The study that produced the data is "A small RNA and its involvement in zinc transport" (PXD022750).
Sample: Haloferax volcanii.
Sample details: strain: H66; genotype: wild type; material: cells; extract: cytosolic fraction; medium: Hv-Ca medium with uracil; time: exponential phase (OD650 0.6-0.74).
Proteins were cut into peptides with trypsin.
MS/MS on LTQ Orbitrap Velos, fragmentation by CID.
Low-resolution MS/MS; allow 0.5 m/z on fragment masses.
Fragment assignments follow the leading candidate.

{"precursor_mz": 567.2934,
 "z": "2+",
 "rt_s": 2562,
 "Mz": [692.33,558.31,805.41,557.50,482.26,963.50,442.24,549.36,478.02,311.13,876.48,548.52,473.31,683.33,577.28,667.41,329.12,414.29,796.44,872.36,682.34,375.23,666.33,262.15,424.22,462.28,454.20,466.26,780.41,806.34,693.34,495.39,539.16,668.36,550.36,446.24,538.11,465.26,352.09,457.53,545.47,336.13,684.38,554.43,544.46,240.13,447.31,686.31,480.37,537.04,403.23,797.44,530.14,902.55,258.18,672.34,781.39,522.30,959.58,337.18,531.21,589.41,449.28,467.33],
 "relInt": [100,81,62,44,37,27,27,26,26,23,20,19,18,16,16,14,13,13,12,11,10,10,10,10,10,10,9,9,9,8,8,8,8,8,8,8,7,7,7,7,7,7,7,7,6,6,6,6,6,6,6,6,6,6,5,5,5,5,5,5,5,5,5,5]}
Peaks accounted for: 262.15 is y2 +SR | 375.23 is y3 +L | 462.28 is y4 +S | 577.28 is y5 +D | 692.33 is y6 +D | 805.41 is y7 +I | 403.23 is y7²⁺ | 876.48 is y8 +A | 963.50 is y9 +S | 482.26 is y9²⁺ | 258.18 is b3 +GLS | 329.12 is b4 +A | 442.24 is b5 +I | 672.34 is b7 +DD | 872.36 is b9 +SL | 959.58 is b10 +S | 240.13 is b3-H2O | 311.13 is b4-H2O | 424.22 is b5-H2O | 414.29 is a5 | 558.31 is p-H2O²⁺ | 693.34 is y6 13C | 806.34 is y7 13C
Peptide: GLSAIDDSLSR
Reliability: 0.99
Molecular formula: C46H80N14O19; Calculated mass: 1132.5724 Da; Precursor mass error: -0.1 ppm; Order not shown by the fragments: G1-L2